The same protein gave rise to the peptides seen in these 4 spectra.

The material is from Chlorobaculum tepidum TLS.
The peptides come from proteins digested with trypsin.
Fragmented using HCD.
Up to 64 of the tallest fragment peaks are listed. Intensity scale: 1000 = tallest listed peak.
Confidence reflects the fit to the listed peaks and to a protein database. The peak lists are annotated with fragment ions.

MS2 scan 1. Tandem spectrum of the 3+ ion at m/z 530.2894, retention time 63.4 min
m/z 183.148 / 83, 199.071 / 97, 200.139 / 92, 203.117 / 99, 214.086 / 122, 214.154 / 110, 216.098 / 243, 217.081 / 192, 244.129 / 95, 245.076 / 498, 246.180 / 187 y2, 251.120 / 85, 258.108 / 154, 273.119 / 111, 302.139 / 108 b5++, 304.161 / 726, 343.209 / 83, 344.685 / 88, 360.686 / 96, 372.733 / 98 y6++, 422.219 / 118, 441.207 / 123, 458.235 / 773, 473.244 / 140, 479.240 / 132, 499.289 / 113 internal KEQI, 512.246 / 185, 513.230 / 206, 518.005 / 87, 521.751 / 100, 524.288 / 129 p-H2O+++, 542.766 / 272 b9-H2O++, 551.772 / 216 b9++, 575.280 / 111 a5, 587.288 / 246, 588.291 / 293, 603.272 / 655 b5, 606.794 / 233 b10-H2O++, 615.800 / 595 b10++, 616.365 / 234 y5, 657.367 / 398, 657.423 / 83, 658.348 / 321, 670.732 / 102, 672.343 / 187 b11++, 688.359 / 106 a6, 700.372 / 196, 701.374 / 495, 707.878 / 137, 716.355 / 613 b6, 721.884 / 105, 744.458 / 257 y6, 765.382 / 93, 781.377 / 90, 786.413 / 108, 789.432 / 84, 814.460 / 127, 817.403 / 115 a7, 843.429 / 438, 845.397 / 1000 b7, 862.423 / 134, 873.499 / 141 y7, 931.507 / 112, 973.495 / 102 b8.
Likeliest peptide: STREELEKEQIVK (99%)

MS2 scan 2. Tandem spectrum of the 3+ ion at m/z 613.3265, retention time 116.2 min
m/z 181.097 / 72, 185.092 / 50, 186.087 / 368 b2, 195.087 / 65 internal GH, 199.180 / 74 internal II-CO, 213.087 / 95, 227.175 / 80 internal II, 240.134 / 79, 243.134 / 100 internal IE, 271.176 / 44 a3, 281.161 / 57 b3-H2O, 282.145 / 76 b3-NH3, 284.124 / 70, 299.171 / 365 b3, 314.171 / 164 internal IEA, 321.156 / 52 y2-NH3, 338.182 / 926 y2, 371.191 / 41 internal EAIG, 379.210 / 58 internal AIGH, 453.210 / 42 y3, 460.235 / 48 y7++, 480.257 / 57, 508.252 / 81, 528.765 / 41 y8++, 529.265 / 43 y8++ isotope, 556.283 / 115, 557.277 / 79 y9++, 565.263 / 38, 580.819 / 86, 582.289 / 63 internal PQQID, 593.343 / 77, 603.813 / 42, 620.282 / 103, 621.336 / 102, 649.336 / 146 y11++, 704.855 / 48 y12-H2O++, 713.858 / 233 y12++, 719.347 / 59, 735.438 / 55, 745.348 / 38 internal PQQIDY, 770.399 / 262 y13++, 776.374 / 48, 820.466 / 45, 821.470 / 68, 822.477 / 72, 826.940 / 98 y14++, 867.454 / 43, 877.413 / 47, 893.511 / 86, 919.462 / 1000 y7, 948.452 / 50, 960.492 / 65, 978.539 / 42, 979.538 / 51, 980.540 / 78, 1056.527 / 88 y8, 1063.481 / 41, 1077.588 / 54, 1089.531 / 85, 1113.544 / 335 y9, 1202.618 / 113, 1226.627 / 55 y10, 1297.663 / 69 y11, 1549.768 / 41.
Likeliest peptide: NAIIEAIGHPQQIDYR (90%)

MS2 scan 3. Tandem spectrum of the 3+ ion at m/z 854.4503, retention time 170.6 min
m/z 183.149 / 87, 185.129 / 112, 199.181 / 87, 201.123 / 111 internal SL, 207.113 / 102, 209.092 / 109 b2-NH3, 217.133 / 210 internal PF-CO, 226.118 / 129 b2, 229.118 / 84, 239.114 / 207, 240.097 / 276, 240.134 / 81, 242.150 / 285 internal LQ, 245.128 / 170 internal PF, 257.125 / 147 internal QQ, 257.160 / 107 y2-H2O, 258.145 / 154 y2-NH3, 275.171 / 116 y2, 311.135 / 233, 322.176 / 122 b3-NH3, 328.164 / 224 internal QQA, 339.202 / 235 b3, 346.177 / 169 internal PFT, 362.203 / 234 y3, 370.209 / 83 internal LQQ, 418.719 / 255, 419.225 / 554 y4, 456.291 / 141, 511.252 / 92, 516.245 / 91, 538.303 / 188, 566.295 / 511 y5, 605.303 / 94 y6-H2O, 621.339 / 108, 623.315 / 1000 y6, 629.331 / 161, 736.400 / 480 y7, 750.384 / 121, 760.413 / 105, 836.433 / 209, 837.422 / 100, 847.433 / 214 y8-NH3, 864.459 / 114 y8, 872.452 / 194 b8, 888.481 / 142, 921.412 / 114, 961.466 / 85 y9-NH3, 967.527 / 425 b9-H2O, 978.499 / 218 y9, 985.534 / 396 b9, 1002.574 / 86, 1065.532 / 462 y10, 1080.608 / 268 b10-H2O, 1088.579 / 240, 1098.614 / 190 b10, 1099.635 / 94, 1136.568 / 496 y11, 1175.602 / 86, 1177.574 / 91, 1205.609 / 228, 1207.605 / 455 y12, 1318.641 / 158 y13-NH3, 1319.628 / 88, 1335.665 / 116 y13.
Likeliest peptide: QPLPFTTSLLQQAASNQLGFGSQK (99%)

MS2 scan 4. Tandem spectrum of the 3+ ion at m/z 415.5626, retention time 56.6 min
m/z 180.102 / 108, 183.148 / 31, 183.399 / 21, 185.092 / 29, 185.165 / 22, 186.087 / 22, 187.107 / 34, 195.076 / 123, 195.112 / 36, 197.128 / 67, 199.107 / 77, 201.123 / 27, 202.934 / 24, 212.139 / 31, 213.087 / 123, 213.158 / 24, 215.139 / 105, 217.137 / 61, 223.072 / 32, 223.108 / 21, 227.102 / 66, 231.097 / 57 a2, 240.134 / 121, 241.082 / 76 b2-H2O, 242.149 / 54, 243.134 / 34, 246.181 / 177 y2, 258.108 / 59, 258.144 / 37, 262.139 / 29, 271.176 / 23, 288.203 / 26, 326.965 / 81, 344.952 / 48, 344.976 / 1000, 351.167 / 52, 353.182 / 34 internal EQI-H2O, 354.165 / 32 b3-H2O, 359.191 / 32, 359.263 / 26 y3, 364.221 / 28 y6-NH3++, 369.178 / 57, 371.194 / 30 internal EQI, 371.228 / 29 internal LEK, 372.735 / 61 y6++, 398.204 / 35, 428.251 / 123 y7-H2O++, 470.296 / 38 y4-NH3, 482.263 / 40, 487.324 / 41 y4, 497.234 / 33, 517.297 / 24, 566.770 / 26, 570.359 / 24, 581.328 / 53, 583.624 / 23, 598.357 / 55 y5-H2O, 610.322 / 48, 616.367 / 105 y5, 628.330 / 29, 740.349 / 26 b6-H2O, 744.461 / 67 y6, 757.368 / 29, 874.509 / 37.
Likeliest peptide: EELEKEQIVK (99%)

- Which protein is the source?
  DNA topoisomerase 1 (topA, Q8KGB3).

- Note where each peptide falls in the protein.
  NAIIEAIGHPQQIDYR (126-141), QPLPFTTSLLQQAASNQLGFGSQK (261-284), STREELEKEQIVK (443-455), EELEKEQIVK (446-455).

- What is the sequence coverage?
  They cover 7% of the protein, 53 of its 799 residues.